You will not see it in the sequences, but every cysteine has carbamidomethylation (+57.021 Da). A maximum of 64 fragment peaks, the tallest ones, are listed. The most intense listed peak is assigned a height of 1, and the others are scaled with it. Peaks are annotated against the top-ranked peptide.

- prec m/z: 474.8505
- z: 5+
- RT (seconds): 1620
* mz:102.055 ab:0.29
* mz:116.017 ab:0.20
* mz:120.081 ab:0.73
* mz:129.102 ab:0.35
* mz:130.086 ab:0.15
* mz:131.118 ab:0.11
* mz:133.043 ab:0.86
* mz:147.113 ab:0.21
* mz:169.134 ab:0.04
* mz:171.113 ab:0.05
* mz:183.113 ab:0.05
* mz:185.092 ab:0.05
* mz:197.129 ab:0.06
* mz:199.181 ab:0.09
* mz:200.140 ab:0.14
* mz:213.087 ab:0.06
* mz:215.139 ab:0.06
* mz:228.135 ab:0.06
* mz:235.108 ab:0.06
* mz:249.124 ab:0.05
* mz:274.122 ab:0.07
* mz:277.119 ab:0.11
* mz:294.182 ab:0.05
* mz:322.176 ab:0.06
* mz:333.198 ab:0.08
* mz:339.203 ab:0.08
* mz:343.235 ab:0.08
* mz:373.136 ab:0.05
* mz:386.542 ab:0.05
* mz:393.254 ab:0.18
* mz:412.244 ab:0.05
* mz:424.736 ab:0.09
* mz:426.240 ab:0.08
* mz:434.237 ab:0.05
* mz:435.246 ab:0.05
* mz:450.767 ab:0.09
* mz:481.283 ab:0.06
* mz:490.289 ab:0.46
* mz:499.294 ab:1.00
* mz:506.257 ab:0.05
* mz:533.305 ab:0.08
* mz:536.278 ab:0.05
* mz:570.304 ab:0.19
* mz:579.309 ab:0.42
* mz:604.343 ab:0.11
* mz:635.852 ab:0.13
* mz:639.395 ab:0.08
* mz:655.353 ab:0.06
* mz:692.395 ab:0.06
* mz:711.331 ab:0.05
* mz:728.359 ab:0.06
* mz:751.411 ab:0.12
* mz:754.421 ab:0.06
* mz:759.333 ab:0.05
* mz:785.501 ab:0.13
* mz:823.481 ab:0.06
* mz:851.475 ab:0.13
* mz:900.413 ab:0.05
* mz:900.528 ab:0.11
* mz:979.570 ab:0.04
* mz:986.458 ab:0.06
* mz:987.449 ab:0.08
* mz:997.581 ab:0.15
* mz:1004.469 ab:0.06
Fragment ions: no ion series assigned
Ranking: unassigned
Neutral mass: 2369.216 Da

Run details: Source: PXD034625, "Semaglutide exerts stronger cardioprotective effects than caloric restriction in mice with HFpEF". This sample is of Mus musculus origin. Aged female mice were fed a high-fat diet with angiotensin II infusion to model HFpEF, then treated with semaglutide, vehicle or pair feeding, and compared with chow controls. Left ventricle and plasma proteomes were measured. The sample: material: blood plasma. Proteins were subjected to digestion with trypsin. The peptide ions were fragmented by HCD.